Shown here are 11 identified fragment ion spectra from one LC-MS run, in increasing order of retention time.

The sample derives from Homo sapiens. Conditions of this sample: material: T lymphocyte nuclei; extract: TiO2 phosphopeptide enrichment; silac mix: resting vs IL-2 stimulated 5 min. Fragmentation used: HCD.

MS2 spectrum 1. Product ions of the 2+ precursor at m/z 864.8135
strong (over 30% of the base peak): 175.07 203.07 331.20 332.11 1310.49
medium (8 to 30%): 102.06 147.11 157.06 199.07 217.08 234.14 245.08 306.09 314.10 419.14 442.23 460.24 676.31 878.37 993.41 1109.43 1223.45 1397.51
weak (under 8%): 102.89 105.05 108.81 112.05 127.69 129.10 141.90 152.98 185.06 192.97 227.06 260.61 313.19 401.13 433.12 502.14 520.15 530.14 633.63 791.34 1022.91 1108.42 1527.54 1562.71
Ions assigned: {"147.11": "y1 +K", "234.14": "y2 +S", "331.20": "y3 +P", "460.24": "y4 +E", "676.31": "y6 +SE", "791.34": "y7 +D", "878.37": "y8 +S", "993.41": "y9 +D", "1108.42": "y10 +D", "1223.45": "y11 +D", "1310.49": "y12 +S", "1397.51": "y13 +S", "203.07": "b2 +SD", "332.11": "b3 +E", "419.14": "b4 +S", "129.10": "y1-H2O", "313.19": "y3-H2O", "442.23": "y4-H2O", "185.06": "b2-H2O", "314.10": "b3-H2O", "401.13": "b4-H2O", "175.07": "a2", "199.07": "internal-ES-H2O", "217.08": "internal-ES", "227.06": "internal-DE-H2O", "245.08": "internal-DE", "433.12": "internal-SDDD", "102.06": "E immonium"}
Candidate: SDESSDDDSDSEEPSK
Confidence: 99%
Elemental formula: C64H97N17O39; Order taken from the database: S1-D2, S11-E12

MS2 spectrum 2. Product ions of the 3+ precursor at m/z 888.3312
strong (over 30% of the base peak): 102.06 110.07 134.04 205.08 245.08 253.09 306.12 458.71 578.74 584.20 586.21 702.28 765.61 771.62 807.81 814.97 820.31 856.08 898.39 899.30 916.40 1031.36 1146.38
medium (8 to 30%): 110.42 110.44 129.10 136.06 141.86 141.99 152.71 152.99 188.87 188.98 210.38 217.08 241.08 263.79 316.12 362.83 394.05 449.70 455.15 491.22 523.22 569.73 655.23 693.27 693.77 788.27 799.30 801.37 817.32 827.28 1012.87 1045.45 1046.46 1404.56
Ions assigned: {"134.04": "y1 +D", "205.08": "y2 +A", "586.21": "y5 +HDE", "788.27": "y7 +SD", "1031.36": "y9 +NE", "1146.38": "y10 +D", "801.37": "b6", "916.40": "b7 +D", "458.71": "b7^2+", "1045.45": "b8 +E", "523.22": "b8^2+", "702.28": "b11^2+ +END", "316.12": "y3-H2O", "899.30": "y8-H2O", "241.08": "b2-H2O", "898.39": "b7-H2O", "449.70": "b7-H2O^2+", "578.74": "b9-H2O^2+", "693.27": "b11-H2O^2+", "693.77": "b11-NH3^2+", "807.81": "b13-H2O^2+", "102.06": "a1", "217.08": "internal-ES", "245.08": "internal-ED", "253.09": "internal-DH", "455.15": "internal-SDHD", "110.07": "H immonium", "1046.46": "b8 M+1"}
Candidate: EEKREEDEENDNDNESDHDEAD
Confidence: 90%
Elemental formula: C100H147N31O55; Order taken from the database: E1-E6, E9-D11, N14-E15, S16-D17, H18-E20

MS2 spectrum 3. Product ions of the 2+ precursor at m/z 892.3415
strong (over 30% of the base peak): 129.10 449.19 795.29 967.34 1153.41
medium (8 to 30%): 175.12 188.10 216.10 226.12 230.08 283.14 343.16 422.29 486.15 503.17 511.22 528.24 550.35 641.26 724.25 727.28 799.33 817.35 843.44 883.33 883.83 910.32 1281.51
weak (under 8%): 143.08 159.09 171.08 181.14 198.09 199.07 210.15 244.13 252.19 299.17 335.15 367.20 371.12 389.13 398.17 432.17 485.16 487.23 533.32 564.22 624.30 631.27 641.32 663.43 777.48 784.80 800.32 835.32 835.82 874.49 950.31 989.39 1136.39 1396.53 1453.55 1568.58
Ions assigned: {"175.12": "y1 +R", "335.15": "y2 +C[Carbamidomethyl]", "449.19": "y3 +N", "564.22": "y4 +D", "724.25": "y5 +C[Carbamidomethyl]", "795.29": "y6 +A", "910.32": "y7 +D", "967.34": "y8 +G", "1153.41": "y9 +W", "1281.51": "y10 +K", "641.26": "y10^2+", "1396.53": "y11 +D", "989.39": "b8", "432.17": "y3-NH3", "950.31": "y8-NH3", "1136.39": "y9-NH3", "799.33": "b6-H2O", "883.33": "parent-H2O^2+", "230.08": "internal-DN", "244.13": "internal-DK", "487.23": "internal-DKWG", "159.09": "W immonium", "883.83": "parent-H2O^2+ M+1"}
Candidate: [Acetyl]-TDEDKWGDAC[Carbamidomethyl]DNC[Carbamidomethyl]R
Confidence: 90%
Elemental formula: C69H102N22O30S2; Order taken from the database: T1-E3

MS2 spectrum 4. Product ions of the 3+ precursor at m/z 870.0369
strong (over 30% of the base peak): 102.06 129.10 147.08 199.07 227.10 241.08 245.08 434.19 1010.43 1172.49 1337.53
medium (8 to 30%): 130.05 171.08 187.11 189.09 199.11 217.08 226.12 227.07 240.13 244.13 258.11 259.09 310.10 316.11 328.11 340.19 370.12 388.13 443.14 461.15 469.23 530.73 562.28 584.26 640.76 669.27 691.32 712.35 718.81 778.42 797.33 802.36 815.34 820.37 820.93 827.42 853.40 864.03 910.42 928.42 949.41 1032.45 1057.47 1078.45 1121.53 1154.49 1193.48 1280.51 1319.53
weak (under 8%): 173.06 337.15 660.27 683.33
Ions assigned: {"434.19": "y4", "562.28": "y5 +K", "691.32": "y6 +E", "820.37": "y7 +E", "949.41": "y8 +E", "1078.45": "y9 +E", "1193.48": "y10 +D", "1280.51": "y11 +S", "640.76": "y11^2+", "1337.53": "y12 +G", "669.27": "y12^2+", "718.81": "y13^2+ +V", "1010.43": "y18^2+", "217.08": "b2 +ES", "461.15": "b4 +ED", "815.34": "b7 +KPE", "928.42": "b8 +I", "1057.47": "b9 +E", "1172.49": "b10 +D", "173.06": "y2-H2O", "802.36": "y7-H2O", "530.73": "y9-H2O^2+", "1319.53": "y12-H2O", "660.27": "y12-H2O^2+", "199.07": "b2-H2O", "328.11": "b3-H2O", "443.14": "b4-H2O", "797.33": "b7-H2O", "910.42": "b8-H2O", "1154.49": "b10-H2O", "102.06": "a1", "189.09": "a2", "864.03": "parent-H2O^3+", "199.11": "internal-PE-CO", "227.07": "internal-ED-H2O", "227.10": "internal-PE", "241.08": "internal-EE-H2O", "244.13": "internal-DK", "245.08": "internal-ED", "259.09": "internal-EE", "340.19": "internal-PEI", "370.12": "internal-EEE-H2O", "388.13": "internal-EEE", "469.23": "internal-PEIE", "584.26": "internal-PEIED", "683.33": "internal-PEIEDV"}
Candidate: ESEDKPEIEDVGSDEEEEKKDGD
Confidence: 99%
Elemental formula: C104H162N26O52; Order taken from the database: E1-S2, E3-D4, P6-E7, K20-D23

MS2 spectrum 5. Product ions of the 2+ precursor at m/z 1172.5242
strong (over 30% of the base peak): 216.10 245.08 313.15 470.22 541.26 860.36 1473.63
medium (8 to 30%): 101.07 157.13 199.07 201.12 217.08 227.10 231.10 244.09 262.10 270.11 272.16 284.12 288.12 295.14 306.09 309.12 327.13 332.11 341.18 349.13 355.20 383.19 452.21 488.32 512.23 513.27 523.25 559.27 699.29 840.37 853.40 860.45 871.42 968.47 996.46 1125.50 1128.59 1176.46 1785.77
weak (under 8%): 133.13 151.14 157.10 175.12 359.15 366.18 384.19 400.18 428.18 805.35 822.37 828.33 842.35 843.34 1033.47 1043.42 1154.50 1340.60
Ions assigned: {"262.10": "y2 +QD", "349.13": "y3 +S", "860.36": "y8", "1176.46": "y12", "1473.63": "y15 +PSL", "1785.77": "y18 +PSQ", "201.12": "b2 +SL", "272.16": "b3 +A", "559.27": "b6 +SEA", "871.42": "b9 +PSQ", "968.47": "b10 +P", "244.09": "y2-H2O", "245.08": "y2-NH3", "332.11": "y3-NH3", "842.35": "y8-H2O", "843.34": "y8-NH3", "1043.42": "y11-H2O", "341.18": "b4-H2O", "470.22": "b5-H2O", "541.26": "b6-H2O", "853.40": "b9-H2O", "157.10": "internal-GV", "199.07": "internal-SE-H2O", "216.10": "internal-SQ", "217.08": "internal-SE", "227.10": "internal-PE", "270.11": "internal-ASE-H2O", "284.12": "internal-PEG", "288.12": "internal-ASE", "295.14": "internal-PSQ-H2O", "313.15": "internal-PSQ", "359.15": "internal-ASEA", "383.19": "internal-PEGV", "384.19": "internal-APSQ", "400.18": "internal-SQPS", "512.23": "internal-PEGVE", "101.07": "Q immonium"}
Candidate: SLASEAPSQPSLN[Deamidated]GGSPEGVESQD
Confidence: 90%
Elemental formula: C95H150N26O43; Order taken from the database: S1-L2, S4-A6, P7-Q9, S11-L12, N13-S16, P17-E21, Q23-D24

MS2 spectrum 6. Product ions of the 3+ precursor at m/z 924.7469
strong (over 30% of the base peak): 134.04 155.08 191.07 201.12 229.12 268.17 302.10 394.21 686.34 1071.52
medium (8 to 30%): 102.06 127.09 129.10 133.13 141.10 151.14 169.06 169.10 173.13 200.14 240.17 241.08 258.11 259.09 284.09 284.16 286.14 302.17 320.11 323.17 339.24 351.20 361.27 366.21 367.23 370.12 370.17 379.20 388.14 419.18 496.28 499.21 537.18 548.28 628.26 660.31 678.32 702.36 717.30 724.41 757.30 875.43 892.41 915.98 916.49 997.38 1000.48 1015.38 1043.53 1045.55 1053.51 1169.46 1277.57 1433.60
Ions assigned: {"134.04": "y1 +D", "191.07": "y2 +G", "320.11": "y3 +E", "419.18": "y4 +V", "686.34": "y7 +PGL", "169.10": "b2 +AP", "323.17": "b4 +PG", "394.21": "b5 +A", "548.28": "b7 +PG", "702.36": "b9 +PG", "1000.48": "b13", "1071.52": "b14 +A", "302.10": "y3-H2O", "1053.51": "b14-H2O", "141.10": "a2", "366.21": "a5", "1043.53": "a14", "268.17": "internal-PGL", "286.14": "internal-VEG", "367.23": "internal-PGLV", "370.12": "internal-EEE-H2O", "370.17": "internal-PGSQ", "388.14": "internal-EEE", "496.28": "internal-PGLVE", "499.21": "internal-PGSQE", "628.26": "internal-PGSQEE", "102.06": "E immonium"}
Candidate: APPGAPGPGPGSGAPGSQEEEEEPGLVEGD picked at isotope +1
Confidence: 90%
Elemental formula: C116H175N31O48; Order taken from the database: A1-P2, P3-G4, P6-G7, P8-G9, P10-G13, P15-E23, P24-L26

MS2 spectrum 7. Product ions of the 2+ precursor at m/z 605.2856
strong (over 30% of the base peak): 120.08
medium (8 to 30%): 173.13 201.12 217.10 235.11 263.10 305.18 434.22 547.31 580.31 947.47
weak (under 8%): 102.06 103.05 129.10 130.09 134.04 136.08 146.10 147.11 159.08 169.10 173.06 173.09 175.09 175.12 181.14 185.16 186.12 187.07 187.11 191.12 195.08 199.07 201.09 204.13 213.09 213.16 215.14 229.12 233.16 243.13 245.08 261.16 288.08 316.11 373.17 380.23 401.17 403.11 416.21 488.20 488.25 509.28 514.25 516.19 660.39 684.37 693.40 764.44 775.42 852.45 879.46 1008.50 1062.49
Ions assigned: {"147.11": "y1 +K", "204.13": "y2 +G", "305.18": "y3 +T", "434.22": "y4 +E", "547.31": "y5 +L", "660.39": "y6 +L", "775.42": "y7 +D", "947.47": "y9 +GD", "1062.49": "y10 +D", "263.10": "b2 +FD", "129.10": "y1-H2O", "130.09": "y1-NH3", "186.12": "y2-H2O", "187.11": "y2-NH3", "416.21": "y4-H2O", "235.11": "a2", "159.08": "internal-TG", "173.06": "internal-DG", "201.12": "internal-DL-CO", "215.14": "internal-LE-CO", "229.12": "internal-DL", "243.13": "internal-LE", "288.08": "internal-DGD", "401.17": "internal-GDDL", "403.11": "internal-DGDD", "102.06": "E immonium", "120.08": "F immonium"}
Candidate: FDGDDLLETGK
Confidence: 99%
Elemental formula: C52H80N12O21; Order taken from the database: G3-D4

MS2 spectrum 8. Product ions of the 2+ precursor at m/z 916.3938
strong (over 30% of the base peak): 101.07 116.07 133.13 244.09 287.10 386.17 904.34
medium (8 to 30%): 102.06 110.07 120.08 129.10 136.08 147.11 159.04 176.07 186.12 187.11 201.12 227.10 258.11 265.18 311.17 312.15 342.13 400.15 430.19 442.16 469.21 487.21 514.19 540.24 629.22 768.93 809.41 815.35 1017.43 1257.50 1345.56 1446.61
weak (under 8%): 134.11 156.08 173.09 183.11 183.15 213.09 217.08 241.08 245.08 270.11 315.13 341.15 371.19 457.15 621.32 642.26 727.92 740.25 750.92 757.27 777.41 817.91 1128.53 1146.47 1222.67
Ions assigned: {"400.15": "y3 +HED", "514.19": "y4 +N", "629.22": "y5 +D", "757.27": "y6 +Q", "904.34": "y7 +F", "1017.43": "y8 +I", "1146.47": "y9 +E", "1345.56": "y11 +AQ", "1446.61": "y12 +T", "159.04": "b1 +[Carbamyl]-D", "287.10": "b2 +Q", "386.17": "b3 +V", "487.21": "b4 +T", "815.35": "b7 +AQE", "245.08": "y2-H2O", "740.25": "y6-NH3", "1257.50": "y10-NH3", "469.21": "b4-H2O", "540.24": "b5-H2O", "173.09": "internal-TA", "183.11": "internal-VT-H2O", "201.12": "internal-VT", "244.09": "internal-QD", "258.11": "internal-QE", "371.19": "internal-QEI", "430.19": "internal-TAQE", "101.07": "Q immonium", "102.06": "E immonium", "110.07": "H immonium", "120.08": "F immonium"}
Candidate: [Carbamyl]-DQVTAQEIFQDNHED
Confidence: 99%
Elemental formula: C75H110N22O32; Order taken from the database: A5-Q6, H13-D15

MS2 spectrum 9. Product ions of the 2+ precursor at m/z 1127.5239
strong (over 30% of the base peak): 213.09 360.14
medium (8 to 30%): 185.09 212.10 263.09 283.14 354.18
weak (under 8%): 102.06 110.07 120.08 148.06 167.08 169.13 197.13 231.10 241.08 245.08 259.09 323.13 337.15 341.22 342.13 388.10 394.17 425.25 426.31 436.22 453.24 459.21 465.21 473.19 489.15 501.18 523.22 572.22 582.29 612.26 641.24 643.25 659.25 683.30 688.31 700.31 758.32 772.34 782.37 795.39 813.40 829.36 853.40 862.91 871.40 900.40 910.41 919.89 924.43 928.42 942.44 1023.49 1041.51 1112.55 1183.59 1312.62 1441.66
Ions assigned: {"148.06": "y1 +E", "263.09": "y2 +D", "360.14": "y3 +P", "459.21": "y4 +V", "341.22": "b4", "813.40": "b8", "942.44": "b9 +E", "1041.51": "b10 +V", "1112.55": "b11 +A", "1183.59": "b12 +A", "1312.62": "b13 +E", "1441.66": "b14 +E", "245.08": "y2-H2O", "342.13": "y3-H2O", "795.39": "b8-H2O", "924.43": "b9-H2O", "1023.49": "b10-H2O", "169.13": "internal-VP-CO", "185.09": "internal-PD-CO", "197.13": "internal-VP", "212.10": "internal-PN", "213.09": "internal-PD", "231.10": "internal-EE-CO", "241.08": "internal-EE-H2O", "259.09": "internal-EE", "283.14": "internal-PNA", "354.18": "internal-PNAA", "453.24": "internal-PNAAV", "473.19": "internal-IDED", "489.15": "internal-DEDE", "102.06": "E immonium"}
Candidate: LGLGIDEDEVAAEEPNAAVPDE picked at isotope +1
Confidence: 90%
Elemental formula: C95H149N23O40; Order taken from the database: L1-G4, I5-D8, P15-A18

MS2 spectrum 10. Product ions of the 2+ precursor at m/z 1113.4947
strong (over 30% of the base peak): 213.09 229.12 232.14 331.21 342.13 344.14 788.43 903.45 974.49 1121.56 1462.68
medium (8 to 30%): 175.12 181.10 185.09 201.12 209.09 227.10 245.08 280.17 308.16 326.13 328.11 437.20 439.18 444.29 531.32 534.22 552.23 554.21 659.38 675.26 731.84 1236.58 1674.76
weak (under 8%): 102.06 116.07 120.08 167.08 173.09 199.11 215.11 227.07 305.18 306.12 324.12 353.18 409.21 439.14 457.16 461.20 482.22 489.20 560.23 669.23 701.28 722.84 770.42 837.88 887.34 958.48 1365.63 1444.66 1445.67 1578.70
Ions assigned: {"175.12": "y1 +R", "232.14": "y2 +G", "331.21": "y3 +V", "444.29": "y4 +L", "531.32": "y5 +S", "659.38": "y6 +Q", "788.43": "y7 +E", "903.45": "y8 +D", "974.49": "y9 +A", "1121.56": "y10 +F", "1236.58": "y11 +D", "1365.63": "y12 +E", "1462.68": "y13 +P", "731.84": "y13^2+", "1674.76": "y15 +PD", "837.88": "y15^2+", "209.09": "b2 +[Gln->pyro-Glu]-QP", "308.16": "b3 +V", "437.20": "b4 +E", "552.23": "b5 +D", "215.11": "y2-NH3", "770.42": "y7-H2O", "1444.66": "y13-H2O", "722.84": "y13-H2O^2+", "534.22": "b5-H2O", "181.10": "a2", "280.17": "a3", "409.21": "a4", "185.09": "internal-DP-CO", "199.11": "internal-PE-CO", "201.12": "internal-SL", "213.09": "internal-DP", "227.07": "internal-ED-H2O", "227.10": "internal-PE", "229.12": "internal-VE", "245.08": "internal-ED", "324.12": "internal-EDP-H2O", "326.13": "internal-VED-H2O", "328.11": "internal-DPD", "342.13": "internal-EDP", "344.14": "internal-VED", "439.18": "internal-PDPE", "457.16": "internal-EDPD", "489.20": "internal-PEDF", "554.21": "internal-PDPED", "560.23": "internal-PEDFA", "675.26": "internal-PEDFAD", "701.28": "internal-PDPEDF", "102.06": "E immonium", "120.08": "F immonium", "1445.67": "y13-H2O M+1"}
Candidate: [Gln->pyro-Glu]-QPVEDPDPEDFADEQSLVGR
Confidence: 99%
Elemental formula: C95H140N24O38; Order taken from the database: Q1-P2, P6-D7

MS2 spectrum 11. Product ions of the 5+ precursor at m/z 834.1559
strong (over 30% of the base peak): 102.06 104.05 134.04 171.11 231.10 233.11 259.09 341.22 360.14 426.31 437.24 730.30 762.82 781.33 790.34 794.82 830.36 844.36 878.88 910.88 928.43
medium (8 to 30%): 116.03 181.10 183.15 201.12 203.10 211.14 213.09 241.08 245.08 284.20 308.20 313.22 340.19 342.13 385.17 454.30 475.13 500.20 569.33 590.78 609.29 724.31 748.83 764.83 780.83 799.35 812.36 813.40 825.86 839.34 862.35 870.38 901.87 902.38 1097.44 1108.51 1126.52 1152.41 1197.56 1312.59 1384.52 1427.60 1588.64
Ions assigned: {"134.04": "y1 +D", "233.11": "y2 +V", "1097.44": "y9", "1384.52": "y12 +GDD", "862.35": "y15^2+ +PLE", "910.88": "y16^2+ +P", "171.11": "b2 +LG", "284.20": "b3 +L", "341.22": "b4 +G", "454.30": "b5 +I", "569.33": "b6 +D", "813.40": "b8 +ED", "928.43": "b9 +D", "1126.52": "b11 +PT", "1197.56": "b12 +A", "1312.59": "b13 +D", "116.03": "y1-H2O", "878.88": "y16-CH4SO^2+", "901.87": "y16-H2O^2+", "1108.51": "b11-H2O", "313.22": "a4", "426.31": "a5", "308.20": "internal-PPL", "340.19": "internal-PLE", "342.13": "internal-TEE-H2O", "360.14": "internal-TEE", "385.17": "internal-DPTA", "437.24": "internal-PPLE", "475.13": "internal-DEDD", "500.20": "internal-PTADD", "609.29": "internal-PPLEGD", "102.06": "E immonium", "104.05": "M immonium", "902.38": "y16-H2O^2+ M+1"}
Candidate: LGLGIDEDDPTADDTSAAVTEEMPPLEGDDDTSRM[Oxidation]EEVD
Confidence: 90%
Elemental formula: C168H264N42O77S2; Order taken from the database: L1-G2, E7-D8, P10-T11, D14-M23, P25-E27, G28-D30, D31-E37